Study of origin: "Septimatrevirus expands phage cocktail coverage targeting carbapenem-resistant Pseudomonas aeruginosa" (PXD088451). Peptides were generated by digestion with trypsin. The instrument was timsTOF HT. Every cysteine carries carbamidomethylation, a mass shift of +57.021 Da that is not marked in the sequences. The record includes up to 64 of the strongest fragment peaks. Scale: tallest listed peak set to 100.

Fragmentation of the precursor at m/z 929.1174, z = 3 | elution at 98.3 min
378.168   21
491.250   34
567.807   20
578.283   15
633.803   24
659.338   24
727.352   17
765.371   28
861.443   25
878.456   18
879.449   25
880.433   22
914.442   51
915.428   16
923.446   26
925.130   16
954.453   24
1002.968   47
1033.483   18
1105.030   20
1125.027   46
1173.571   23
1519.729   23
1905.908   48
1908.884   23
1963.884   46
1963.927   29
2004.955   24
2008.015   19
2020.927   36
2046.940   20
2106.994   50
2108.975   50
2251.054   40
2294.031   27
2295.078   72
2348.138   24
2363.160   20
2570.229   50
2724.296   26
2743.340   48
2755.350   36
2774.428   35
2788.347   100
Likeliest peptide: unassigned
Precursor neutral mass: 2784.330 Da